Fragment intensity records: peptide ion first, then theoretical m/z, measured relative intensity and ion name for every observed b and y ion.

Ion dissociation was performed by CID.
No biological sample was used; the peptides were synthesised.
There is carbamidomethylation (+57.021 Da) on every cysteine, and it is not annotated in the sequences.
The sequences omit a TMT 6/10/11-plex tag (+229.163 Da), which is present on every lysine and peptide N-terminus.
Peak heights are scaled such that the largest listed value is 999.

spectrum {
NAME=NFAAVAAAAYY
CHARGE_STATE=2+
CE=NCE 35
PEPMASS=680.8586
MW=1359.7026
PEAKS
- 345.1445: 571 [y2]
- 416.1816: 214 [y3]
- 487.2187: 143 [y4]
- 558.2559: 143 [y5]
- 629.2930: 285 [y6]
- 633.3558: 71 [b4]
- 732.4242: 285 [b5]
- 803.4613: 143 [b6]
- 874.4984: 285 [b7]
- 945.5355: 428 [b8]
- 1016.5726: 999 [b9]
- 1017.5040: 428 [y10]
}

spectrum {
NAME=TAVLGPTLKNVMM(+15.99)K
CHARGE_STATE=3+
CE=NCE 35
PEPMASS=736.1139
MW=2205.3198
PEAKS
- 376.2757: 666 [y1]
- 501.3234: 333 [b3]
- 523.3112: 666 [y2]
- 614.4075: 666 [b4]
- 670.4393: 333 [b9^2+]
- 671.4290: 666 [b5]
- 727.4608: 999 [b10^2+]
- 768.4817: 333 [b6]
- 776.9950: 333 [b11^2+]
- 796.9670: 666 [y10^2+]
- 842.5152: 666 [b12^2+]
- 853.5091: 666 [y11^2+]
- 938.5618: 333 [y13^2+]
}

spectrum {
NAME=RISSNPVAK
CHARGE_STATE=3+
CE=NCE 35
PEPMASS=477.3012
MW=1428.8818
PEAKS
- 273.6943: 10 [y3^2+]
- 293.6974: 20 [b3^2+]
- 322.2206: 130 [y4^2+]
- 337.2133: 50 [b4^2+]
- 376.2757: 300 [y1]
- 379.2421: 20 [y5^2+]
- 386.2713: 290 [b1]
- 394.2348: 430 [b5^2+]
- 442.7612: 440 [b6^2+]
- 447.3128: 999 [y2]
- 466.2741: 180 [y7^2+]
- 492.2954: 320 [b7^2+]
- 499.3554: 10 [b2]
- 522.8162: 20 [y8^2+]
- 527.8140: 110 [b8^2+]
- 546.3813: 150 [y3]
- 586.3874: 20 [b3]
- 643.4340: 290 [y4]
- 673.4194: 20 [b4]
- 757.4769: 10 [y5]
- 787.4623: 140 [b5]
- 983.5836: 10 [b7]
- 1054.6206: 10 [b8]
}